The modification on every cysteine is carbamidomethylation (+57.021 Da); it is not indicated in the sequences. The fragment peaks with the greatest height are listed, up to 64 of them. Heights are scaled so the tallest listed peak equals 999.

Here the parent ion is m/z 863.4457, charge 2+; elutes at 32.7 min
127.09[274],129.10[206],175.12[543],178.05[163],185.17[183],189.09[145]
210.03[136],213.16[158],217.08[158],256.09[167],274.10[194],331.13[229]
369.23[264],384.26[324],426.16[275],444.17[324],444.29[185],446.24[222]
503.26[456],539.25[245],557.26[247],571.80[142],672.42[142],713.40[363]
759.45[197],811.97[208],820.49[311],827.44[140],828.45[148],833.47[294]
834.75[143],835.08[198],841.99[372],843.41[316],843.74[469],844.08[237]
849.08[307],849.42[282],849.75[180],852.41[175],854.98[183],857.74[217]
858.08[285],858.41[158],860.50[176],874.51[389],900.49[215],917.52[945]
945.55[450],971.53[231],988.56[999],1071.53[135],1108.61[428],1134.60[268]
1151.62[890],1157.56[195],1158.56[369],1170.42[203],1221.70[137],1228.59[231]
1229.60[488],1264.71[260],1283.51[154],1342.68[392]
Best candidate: STDGTLYAGTSGK[Carbamyl]GVLR (strong)
Chemical formula: C72H120N22O27
Calculated mass: 1724.8693 Da
Mass error: +4.4 ppm
Cleavages seen: 10 of 16
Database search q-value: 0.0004
Source protein: Photosynthesis system II assembly factor Ycf48/Hcf136-like domain-containing protein (NITINOP_2796, A0A0S4KX13)
Organism: Candidatus Nitrospira
Measured neutral mass: 1724.877 Da
Peak identities: 988.56 is y10, 917.52 is y9, 1151.62 is y11, 175.12 is y1, 444.17 is b5-H2O, 1134.60 is y11-NH3, 1264.71 is y12, 557.26 is b6-H2O, 971.53 is y10-NH3, 900.49 is y9-NH3, 759.45 is y7, 274.10 is internal TDG, 444.29 is y4, 860.50 is y8, 256.09 is internal TDG-H2O, 189.09 is b2, 672.42 is y6

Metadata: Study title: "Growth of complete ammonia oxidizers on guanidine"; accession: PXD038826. Organism: Candidatus Nitrospira inopinata. Digest: trypsin. Spectra were recorded on Q Exactive HF using HCD fragmentation.